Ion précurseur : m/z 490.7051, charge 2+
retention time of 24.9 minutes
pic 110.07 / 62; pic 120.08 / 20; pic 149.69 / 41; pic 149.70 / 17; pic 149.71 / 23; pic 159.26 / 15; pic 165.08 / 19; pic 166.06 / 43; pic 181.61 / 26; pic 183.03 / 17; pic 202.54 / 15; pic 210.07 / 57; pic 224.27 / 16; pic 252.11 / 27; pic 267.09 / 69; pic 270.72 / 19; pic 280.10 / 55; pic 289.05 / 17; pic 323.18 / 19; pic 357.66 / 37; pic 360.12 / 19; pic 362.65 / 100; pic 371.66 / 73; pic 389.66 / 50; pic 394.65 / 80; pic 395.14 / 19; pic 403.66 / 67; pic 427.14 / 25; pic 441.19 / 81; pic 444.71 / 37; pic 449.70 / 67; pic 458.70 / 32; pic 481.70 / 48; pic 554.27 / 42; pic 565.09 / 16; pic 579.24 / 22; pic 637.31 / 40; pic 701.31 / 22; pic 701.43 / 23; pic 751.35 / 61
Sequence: (fo)-NHM(ox)FTMR
How sure: 0.25
Ions assigned:
mz,ion
110.07,H immonium
120.08,F immonium
252.11,a2
280.10,b2
427.14,b3
458.70,prec-64^2+
481.70,prec-18^2+
554.27,y4
637.31,y5-64
701.31,y5

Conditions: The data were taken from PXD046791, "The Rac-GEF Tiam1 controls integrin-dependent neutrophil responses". The sample under study is from Mus musculus. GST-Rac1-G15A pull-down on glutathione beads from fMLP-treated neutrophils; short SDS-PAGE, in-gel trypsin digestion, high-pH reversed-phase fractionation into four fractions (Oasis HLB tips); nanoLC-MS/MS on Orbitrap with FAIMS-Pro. Sample conditions: material: neutrophils; treatment: fMLP; bait GST-Rac1-G15A; extract: GST-Rac1-G15A pull-down, high-pH reversed-phase fractions. For digestion, trypsin was used. Run on Orbitrap Fusion Lumos, fragmented with HCD.